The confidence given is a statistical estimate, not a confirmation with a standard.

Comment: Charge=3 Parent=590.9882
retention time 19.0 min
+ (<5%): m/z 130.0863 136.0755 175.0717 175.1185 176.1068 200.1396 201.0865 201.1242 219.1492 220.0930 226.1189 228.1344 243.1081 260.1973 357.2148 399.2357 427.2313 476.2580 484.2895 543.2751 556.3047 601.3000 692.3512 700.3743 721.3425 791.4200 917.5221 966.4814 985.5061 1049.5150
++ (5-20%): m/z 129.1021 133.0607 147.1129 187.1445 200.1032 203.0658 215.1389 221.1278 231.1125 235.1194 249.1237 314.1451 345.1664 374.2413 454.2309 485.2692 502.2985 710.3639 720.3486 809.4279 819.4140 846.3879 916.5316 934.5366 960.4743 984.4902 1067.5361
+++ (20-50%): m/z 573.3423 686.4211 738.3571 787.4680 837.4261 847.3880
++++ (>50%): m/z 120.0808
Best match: HPQLDFVFTLAQNLK - 99%
Elemental formula: C83H127N21O22; Calculated monoisotopic mass: 1769.9465 Da; Explained intensity: 75%; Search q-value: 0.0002; Neutral mass: 1769.943 Da
Ions assigned:
imm F: 120.0808
y1-18: 129.1021
y1-17: 130.0863
y1: 147.1129
internal TL-28: 187.1445
internal AQ: 200.1032
internal NL-28: 200.1396
internal TL: 215.1389
internal FT-28: 221.1278
internal PQ: 226.1189
internal NL: 228.1344
internal FT-18: 231.1125
b2: 235.1194
internal QN: 243.1081
internal FT: 249.1237
y2: 260.1973
internal AQN: 314.1451
b3-18: 345.1664
y3-17: 357.2148
y3: 374.2413
internal LAQN: 427.2313
internal PQLD: 454.2309
b4: 476.2580
y4-18: 484.2895
y4-17: 485.2692
y4: 502.2985
b9^2+: 543.2751
y5-17: 556.3047
internal PQLDF: 601.3000
y6: 686.4211
a6: 710.3639
b6-18: 720.3486
b6: 738.3571
y7: 787.4680
a7: 809.4279
b7-18: 819.4140
b7: 837.4261
y8-18: 916.5316
y8: 934.5366
b8-18: 966.4814
b8: 984.4902
b9-18: 1067.5361

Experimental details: The digesting enzyme was trypsin. Fragmented by HCD.